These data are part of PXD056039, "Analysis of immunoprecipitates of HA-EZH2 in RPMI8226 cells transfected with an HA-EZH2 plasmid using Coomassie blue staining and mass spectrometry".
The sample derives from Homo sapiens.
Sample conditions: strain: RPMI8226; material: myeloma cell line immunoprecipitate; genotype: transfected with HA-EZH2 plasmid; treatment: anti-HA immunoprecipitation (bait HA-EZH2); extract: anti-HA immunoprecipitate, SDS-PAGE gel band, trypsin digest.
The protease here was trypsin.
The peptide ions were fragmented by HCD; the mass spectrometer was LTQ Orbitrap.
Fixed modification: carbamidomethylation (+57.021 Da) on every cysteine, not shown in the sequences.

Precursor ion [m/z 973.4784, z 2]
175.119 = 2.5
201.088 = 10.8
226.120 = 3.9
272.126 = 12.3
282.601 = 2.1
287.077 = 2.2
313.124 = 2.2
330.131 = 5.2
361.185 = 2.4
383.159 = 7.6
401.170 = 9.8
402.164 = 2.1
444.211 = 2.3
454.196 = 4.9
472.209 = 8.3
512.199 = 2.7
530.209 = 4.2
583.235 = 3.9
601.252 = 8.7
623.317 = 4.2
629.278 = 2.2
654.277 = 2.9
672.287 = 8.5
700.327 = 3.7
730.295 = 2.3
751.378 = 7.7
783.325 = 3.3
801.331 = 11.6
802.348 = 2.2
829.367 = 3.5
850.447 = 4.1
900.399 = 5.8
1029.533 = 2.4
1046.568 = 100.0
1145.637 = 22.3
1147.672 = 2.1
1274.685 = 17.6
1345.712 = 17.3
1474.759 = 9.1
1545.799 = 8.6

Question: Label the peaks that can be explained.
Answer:
y1 175.119
y3 361.185
y5 623.317
y6 751.378
y7 850.447
y9 1046.568
y10 1145.637
y11 1274.685
y12 1345.712
y13 1474.759
y14 1545.799
b2 201.088
b3 272.126
b4 401.170
b5 472.209
b6 601.252
b7 672.287
b8 801.331
b9 900.399
y9-NH3 1029.533
b4-H2O 383.159
b5-H2O 454.196
b6-H2O 583.235
b7-H2O 654.277
b8-H2O 783.325
a5 444.211
EAE internal 330.131

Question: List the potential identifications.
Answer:
- EAAEAEAEVPVVQYVGER (0.99)

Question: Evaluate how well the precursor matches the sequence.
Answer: Expected m/z 973.4787; deviation -0.3 ppm.